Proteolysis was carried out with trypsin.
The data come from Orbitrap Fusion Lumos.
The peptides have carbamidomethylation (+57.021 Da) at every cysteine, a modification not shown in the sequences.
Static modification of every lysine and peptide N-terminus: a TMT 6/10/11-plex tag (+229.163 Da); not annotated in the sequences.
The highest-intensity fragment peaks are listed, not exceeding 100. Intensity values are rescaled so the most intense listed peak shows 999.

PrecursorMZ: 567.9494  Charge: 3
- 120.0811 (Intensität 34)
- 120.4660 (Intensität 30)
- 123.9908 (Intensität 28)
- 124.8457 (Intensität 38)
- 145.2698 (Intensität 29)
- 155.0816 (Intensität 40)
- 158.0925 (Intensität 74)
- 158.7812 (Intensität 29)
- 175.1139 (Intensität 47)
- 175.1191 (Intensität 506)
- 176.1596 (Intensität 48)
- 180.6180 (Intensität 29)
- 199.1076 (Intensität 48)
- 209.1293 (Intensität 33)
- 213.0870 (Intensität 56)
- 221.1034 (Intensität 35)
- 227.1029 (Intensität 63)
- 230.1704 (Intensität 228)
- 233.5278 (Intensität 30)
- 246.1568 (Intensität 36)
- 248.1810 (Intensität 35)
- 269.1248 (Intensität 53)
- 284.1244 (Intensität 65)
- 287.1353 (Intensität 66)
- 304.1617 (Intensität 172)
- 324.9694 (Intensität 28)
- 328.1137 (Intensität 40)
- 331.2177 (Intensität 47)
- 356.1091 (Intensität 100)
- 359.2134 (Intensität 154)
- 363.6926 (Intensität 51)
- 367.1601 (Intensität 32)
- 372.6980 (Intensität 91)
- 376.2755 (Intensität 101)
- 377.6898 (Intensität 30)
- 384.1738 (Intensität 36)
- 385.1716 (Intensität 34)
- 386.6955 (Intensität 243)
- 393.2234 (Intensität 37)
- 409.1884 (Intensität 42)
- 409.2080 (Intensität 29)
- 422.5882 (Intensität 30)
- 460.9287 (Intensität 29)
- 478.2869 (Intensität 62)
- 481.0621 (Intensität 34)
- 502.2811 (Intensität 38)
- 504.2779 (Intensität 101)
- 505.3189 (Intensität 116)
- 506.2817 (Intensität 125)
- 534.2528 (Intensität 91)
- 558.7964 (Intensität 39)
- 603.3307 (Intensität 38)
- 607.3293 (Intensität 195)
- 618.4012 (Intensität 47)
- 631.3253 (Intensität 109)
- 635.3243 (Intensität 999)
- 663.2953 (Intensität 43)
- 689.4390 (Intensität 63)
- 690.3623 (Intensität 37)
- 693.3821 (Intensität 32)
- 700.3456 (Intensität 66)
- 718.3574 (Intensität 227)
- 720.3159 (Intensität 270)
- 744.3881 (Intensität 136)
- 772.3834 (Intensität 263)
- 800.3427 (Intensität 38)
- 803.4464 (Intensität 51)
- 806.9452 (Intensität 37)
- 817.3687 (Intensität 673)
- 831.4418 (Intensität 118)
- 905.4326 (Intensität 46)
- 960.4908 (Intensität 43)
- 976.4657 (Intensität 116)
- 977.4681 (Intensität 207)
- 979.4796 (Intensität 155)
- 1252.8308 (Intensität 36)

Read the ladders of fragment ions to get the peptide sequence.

A precursor at m/z 567.9494 with charge 3+ means a neutral mass of 1700.826 Da.

From a start of water plus a proton (19.018), the y ions read from the C-terminal end:
y1 175.1191: +156.1013 = R
y2 304.1617: +129.0426 = E
y4 534.2528: +230.0911 = possibly E + T, or M + V
y5 663.2953: +129.0425 = E
y6 720.3159: +57.0206 = G
y7 817.3687: +97.0528 = P
Beyond the last y ion, up to the whole peptide (MH+): 884.46 = an unassigned stretch

Series: b; read from: N-terminus; start: a proton (1.007):
b1 359.2134: +358.2061 = E with the terminal +229.16
b2 506.2817: +147.0683 = F
b3 635.3243: +129.0426 = E
b4 772.3834: +137.0591 = H

Given the precursor mass, the b ion at 772.3834 and the y ion at 817.3687 break bonds that are 113.09 apart: L/I

Combined: EFEHLPGE<230.0911>ER. These steps give only the mass of each gap. Each L may be isoleucine.

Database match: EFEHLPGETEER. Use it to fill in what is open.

- TE: calculated 230.090, observed 230.0911
The peptide's calculated mass is 1700.821 Da.

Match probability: 0.99
Ions assigned: {"120.0811": "imm F", "155.0816": "internal PG", "158.0925": "y1-NH3", "175.1191": "y1", "230.1704": "tag ion", "284.1244": "internal PGE", "287.1353": "y2-NH3", "304.1617": "y2", "331.2177": "a1", "359.2134": "b1", "377.6898": "b4-H2O^2", "385.1716": "internal PGET", "386.6955": "b4^2", "409.1884": "y7^2", "478.2869": "a2", "506.2817": "b2", "534.2528": "y4", "607.3293": "a3", "635.3243": "b3", "663.2953": "y5", "720.3159": "y6", "744.3881": "a4", "772.3834": "b4", "800.3427": "y7-NH3", "817.3687": "y7"}
Probably co-isolated: GTNESLER, 2+, precursor 567.80. Ions: b3 502.2811, y4 504.2779, b4 631.3253, b5 718.3574, b6 831.4418, b7 960.4908